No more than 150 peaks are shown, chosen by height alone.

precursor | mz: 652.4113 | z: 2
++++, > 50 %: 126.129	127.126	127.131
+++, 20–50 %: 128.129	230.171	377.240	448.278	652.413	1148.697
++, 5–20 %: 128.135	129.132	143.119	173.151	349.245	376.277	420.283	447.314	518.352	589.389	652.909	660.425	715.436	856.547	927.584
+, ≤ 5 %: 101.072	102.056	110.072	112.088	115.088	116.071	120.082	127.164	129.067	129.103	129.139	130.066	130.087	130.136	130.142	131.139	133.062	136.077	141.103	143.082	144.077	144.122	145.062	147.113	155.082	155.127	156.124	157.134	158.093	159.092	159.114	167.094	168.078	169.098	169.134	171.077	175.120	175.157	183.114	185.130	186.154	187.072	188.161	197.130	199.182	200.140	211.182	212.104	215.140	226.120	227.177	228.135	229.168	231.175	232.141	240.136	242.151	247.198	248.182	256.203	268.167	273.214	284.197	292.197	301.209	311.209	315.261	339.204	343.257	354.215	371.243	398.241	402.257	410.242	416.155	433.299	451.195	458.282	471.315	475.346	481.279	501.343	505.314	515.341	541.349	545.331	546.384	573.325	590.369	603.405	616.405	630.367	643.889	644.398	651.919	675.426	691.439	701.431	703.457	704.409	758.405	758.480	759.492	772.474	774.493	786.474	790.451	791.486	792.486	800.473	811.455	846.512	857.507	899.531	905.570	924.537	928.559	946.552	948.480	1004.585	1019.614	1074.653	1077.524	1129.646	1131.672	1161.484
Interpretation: (tmt)-FAPVAAAAK(tmt)
Match confidence: high, 99%
Modified residues: a TMT 6/10/11-plex tag on the N-terminus and a TMT 6/10/11-plex tag on K9; Precursor mass error: +1.1 ppm; Intensity explained: 78%; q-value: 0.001; Protein: hydroxymethylglutaryl-CoA lyase (H16_A0186, Q0KF83); Position in protein: 124-132; Taxon: Cupriavidus necator; Order taken from the database: none
Peak identities: 115.088 int(AA-CO), 120.082 F immonium, 126.129 tag reporter, 127.126 tag reporter, 127.131 tag reporter, 128.129 tag reporter, 128.135 tag reporter, 129.132 tag reporter, 129.139 tag reporter, 130.136 tag reporter, 130.142 tag reporter, 131.139 tag reporter, 141.103 int(AP-CO), 143.082 int(AA), 169.098 int(AP), 169.134 int(PV-CO), 197.130 int(PV), 230.171 cleaved tag, 231.175 cleaved tag 13C, 242.151 int(VAA), 268.167 int(APV), 339.204 int(APVA), 349.245 a1, 376.277 y1, 377.240 b1, 410.242 int(PVAAA), 420.283 a2, 447.314 y2, 448.278 b2, 481.279 int(PVAAAA), 518.352 y3, 545.331 b3, 589.389 y4, 616.405 a4, 644.398 b4, 652.413 precursor(2+), 652.909 precursor(2+) 13C, 660.425 y5, 715.436 b5, 758.480 a6, 759.492 y6, 786.474 b6, 856.547 y7, 857.507 b7, 927.584 y8

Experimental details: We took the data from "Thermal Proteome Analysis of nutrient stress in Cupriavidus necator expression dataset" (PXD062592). This sample is of Cupriavidus necator H16 origin. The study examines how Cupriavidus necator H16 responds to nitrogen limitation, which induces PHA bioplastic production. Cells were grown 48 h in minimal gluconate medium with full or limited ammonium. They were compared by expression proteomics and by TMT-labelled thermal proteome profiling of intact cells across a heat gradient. Conditions of this sample: strain: H16; material: cells. Digest: trypsin. The instrument used was Q Exactive. Peaks come from MaxQuant's processed lists, in which most multiply charged fragments are given as 1+.